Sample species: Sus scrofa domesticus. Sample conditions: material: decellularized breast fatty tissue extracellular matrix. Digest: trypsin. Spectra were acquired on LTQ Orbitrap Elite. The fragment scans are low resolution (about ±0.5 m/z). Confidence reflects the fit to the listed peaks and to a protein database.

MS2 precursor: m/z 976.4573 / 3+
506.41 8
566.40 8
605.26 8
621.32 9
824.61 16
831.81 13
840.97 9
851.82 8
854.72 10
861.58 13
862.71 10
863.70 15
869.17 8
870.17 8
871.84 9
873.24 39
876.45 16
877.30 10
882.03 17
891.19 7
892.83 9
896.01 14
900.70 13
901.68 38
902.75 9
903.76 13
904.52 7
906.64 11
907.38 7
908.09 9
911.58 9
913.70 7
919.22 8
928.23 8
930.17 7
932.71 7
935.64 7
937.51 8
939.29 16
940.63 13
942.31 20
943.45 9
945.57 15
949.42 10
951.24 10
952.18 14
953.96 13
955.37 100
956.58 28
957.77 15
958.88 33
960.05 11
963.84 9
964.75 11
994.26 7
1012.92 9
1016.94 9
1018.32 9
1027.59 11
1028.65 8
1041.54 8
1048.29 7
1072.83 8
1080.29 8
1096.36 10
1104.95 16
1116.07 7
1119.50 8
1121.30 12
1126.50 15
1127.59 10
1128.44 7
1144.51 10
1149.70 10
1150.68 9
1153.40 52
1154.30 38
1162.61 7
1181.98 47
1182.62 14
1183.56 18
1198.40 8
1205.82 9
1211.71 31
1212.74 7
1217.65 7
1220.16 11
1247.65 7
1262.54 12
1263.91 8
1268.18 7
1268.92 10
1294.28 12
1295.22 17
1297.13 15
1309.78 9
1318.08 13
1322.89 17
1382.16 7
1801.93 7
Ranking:
- GPEGPQGPP[Oxidation]GHVGPP[Oxidation]GPDEC[Carbamidomethyl]EILDIVM[Oxidation]K (0.65)
Precursor neutral mass: 2926.350 Da
Ion assignments:
ion	m/z
y_4	506.41
y_5	621.32
y_14++	824.61
y_15++	873.24
y_16	1801.93
y_16++	901.68
y_17++	951.24
y_19++	1048.29
y_20++	1104.95
y_21++	1153.40
y_22++	1181.98
y_24++	1294.28
y_25++	1322.89
b_6	566.40
b_11	1027.59
b_12	1126.50
b_13	1183.56
b_18++	831.81
b_24++	1211.71
b_25++	1268.18
b_26++	1318.08
y_9-NH3	1119.50
y_10-H2O	1247.65
b_7-H2O	605.26
b_27-H2O++	1382.16
b_11 M+1	1028.65
b_12 M+1	1127.59